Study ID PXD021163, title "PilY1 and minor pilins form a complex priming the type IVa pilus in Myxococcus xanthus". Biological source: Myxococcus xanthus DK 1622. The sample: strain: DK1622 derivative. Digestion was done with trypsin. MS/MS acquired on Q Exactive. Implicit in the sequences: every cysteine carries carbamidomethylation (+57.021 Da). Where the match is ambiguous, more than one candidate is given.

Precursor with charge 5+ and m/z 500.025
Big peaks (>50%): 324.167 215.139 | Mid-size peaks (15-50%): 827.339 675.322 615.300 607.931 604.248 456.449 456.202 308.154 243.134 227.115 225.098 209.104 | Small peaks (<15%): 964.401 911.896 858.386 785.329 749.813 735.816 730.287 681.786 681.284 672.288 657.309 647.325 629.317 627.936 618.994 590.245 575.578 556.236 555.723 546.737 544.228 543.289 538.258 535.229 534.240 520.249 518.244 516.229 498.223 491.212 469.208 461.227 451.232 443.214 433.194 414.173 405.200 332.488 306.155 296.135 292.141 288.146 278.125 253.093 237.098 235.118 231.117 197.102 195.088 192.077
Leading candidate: LEAHSHPPGEHGHDHGGEPGHPAH
Probability correct: 99%
Lower-ranked matches: n/a
Elemental formula: C106H146N38O34 | Calculated monoisotopic mass: 2495.0864 Da | Matched intensity: 70% | Bond coverage: 12 of 23 | Source protein: Uncharacterized protein (MXAN_6625, Q1CXY0) | Protein's organism: Myxococcus xanthus
Assigned peaks: y3 = 324.167 | a2 = 215.139 | y6 2+ = 308.154 | y6 = 615.300 | internal HS = 225.098 | b2 = 243.134 | y2-H2O = 209.104 | y2 = 227.115 | b6 = 675.322 | y18 3+ = 607.931 | y17 3+ = 575.578 | y5 = 518.244 | internal AHSH = 433.194 | y4 2+ = 231.117 | b18 3+ = 627.936 | internal HG = 195.088 | internal HD = 253.093 | a6 = 647.325 | b5 = 538.258 | y9 = 858.386 | internal PGH = 292.141 | b6-H2O = 657.309 | y10 2+ = 498.223 | internal AHS = 296.135 | b4 = 451.232 | b5-H2O = 520.249 | y3-H2O = 306.155 | y10 3+ = 332.488 | internal AHS-H2O = 278.125 | internal HS-CO = 197.102 | y4 = 461.227 | internal HP = 235.118 | y4-H2O = 443.214 | y11-H2O 2+ = 546.737